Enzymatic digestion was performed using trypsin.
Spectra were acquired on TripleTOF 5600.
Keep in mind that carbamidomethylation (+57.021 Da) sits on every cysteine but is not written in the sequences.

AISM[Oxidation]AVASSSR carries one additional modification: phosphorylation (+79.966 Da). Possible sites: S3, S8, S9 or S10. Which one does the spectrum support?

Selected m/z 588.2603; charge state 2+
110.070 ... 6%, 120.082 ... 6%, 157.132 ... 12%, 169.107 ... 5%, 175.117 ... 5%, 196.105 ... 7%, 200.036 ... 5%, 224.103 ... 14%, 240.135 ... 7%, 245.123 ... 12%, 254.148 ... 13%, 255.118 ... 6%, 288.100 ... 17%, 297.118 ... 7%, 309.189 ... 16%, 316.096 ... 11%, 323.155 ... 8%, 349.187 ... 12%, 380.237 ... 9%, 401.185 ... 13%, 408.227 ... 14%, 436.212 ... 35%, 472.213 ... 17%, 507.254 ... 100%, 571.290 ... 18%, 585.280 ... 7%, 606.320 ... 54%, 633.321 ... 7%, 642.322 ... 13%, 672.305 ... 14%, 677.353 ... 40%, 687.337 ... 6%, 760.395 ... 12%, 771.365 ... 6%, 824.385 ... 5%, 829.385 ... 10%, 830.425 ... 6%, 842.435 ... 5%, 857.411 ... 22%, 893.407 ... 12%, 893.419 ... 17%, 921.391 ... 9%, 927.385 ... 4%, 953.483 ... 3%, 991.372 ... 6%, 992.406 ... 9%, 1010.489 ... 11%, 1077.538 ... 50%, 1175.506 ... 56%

Checked against y(5) at 507.254, y(6) at 606.320 and y(7) at 677.353: S3 fits, no fit for S8. The fragment evidence, y(5) at 507.254, y(6) at 606.320 and y(7) at 677.353, agrees with S3 but not with S9. Looking at y(5) at 507.254, y(6) at 606.320 and y(7) at 677.353, the match is with S3, not with S10. The site of modification is S3; the peptide is AIS[Phospho]M[Oxidation]AVASSSR.

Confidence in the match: secure, 99%
Assigned peaks: a(2) 157.132, y(1) 175.117, y(2)-NH3 245.123, b(3)-H3PO4 254.148, y(3) 349.187, b(4)-H3PO4 401.185, y(4) 436.212, b(5)-H3PO4 472.213, y(5) 507.254, b(6)-H3PO4 571.290, y(6) 606.320, b(7)-H3PO4 642.322, y(7) 677.353, y(8)-CH4SO 760.395, y(8) 824.385, y(9)-H3PO4 893.419, y(9)-CH4SO 927.385, y(9) 991.372, parent 1175.506